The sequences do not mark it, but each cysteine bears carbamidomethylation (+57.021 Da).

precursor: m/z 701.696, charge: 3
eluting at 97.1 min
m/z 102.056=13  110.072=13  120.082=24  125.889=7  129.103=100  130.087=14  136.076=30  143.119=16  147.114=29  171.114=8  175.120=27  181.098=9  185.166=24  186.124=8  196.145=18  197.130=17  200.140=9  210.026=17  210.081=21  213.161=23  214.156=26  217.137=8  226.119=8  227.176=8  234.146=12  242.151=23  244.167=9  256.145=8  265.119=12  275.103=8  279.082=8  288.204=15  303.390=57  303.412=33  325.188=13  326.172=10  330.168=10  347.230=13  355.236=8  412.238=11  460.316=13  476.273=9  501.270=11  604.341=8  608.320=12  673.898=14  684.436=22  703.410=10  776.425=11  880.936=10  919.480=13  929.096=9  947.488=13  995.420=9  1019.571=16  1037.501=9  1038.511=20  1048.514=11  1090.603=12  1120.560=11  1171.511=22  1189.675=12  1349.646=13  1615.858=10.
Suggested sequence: QLTPWKTEAESENLELSK - near certain, 99%
Formula: C92H147N23O33
Matched intensity: 34%
Bond coverage: 10 of 17
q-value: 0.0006
Protein's organism: Drosophila melanogaster
Residues whose order the peaks leave open: Q1-L2, P4-K6, T7-A9, S11-E12, N13-L14
Fragment assignments: 147.11 (y1), 234.15 (y2), 347.23 (y3), 476.27 (y4), 703.41 (y6), 919.48 (y8), 1048.51 (y9), 1349.65 (y12), 880.94 (y15(2+)), 242.15 (b2), 129.10 (y1-18), 130.09 (y1-17), 325.19 (b3-18), 326.17 (b3-17), 608.32 (b5-18), 214.16 (a2), 330.17 (int(ELS)), 412.24 (int(PWK)), 102.06 (imm E)

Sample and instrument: The sample was prepared from Drosophila melanogaster. The digesting enzyme was trypsin. Fragmented using HCD.